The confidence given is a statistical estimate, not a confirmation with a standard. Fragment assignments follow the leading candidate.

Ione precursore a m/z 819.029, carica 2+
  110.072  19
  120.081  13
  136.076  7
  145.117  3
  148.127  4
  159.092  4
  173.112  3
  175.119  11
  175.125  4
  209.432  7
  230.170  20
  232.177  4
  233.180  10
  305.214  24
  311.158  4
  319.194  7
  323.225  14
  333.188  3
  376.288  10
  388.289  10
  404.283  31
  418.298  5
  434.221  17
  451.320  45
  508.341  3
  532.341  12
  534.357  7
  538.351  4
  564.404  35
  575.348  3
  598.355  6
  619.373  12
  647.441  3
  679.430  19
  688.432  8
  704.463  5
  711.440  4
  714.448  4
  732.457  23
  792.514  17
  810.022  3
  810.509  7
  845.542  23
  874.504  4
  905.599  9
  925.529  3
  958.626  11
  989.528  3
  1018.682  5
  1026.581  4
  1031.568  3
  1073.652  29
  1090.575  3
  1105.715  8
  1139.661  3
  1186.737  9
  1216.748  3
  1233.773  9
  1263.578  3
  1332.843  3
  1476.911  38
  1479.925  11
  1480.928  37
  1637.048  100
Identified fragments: 451.320 (y1 +K(tmtpro)) | 564.404 (y2 +L) | 679.430 (y3 +D) | 792.514 (y4 +L) | 905.599 (y5 +I) | 1018.682 (y6 +L) | 1105.715 (y7 +S) | 1233.773 (y8 +Q) | 404.283 (b1 +(tmtpro)-V) | 532.341 (b2 +Q) | 619.373 (b3 +S) | 732.457 (b4 +L) | 845.542 (b5 +I) | 958.626 (b6 +L) | 1073.652 (b7 +D) | 1186.737 (b8 +L) | 1216.748 (y8-NH3) | 714.448 (b4-H2O) | 376.288 (a1) | 704.463 (a4) | 810.022 (prec-H2O(2+)) | 810.509 (prec-NH3(2+)) | 1637.048 (prec) | 305.214 (cleaved tag)
Putative peptide: (tmtpro)-VQSLILDLK(tmtpro)
How sure: 99%
Not ruled out: none
PTMs: a TMTpro tag on the N-terminus and a TMTpro tag on K9
Backbone bonds with an ion: 8 of 8
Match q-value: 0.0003
Species: Python bivittatus
Stretches of unproven order: none

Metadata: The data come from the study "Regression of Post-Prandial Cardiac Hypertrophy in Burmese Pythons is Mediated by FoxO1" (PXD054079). The origin of the sample is Python bivittatus. Sample conditions: material: heart ventricle tissue; mixed: pooled feeding timepoints (TMT multiplex). Proteins were proteolysed with trypsin. The spectra were recorded on Q Exactive HF-X. Fragment m/z values are singly charged equivalents where a charge could be assigned, and as recorded otherwise.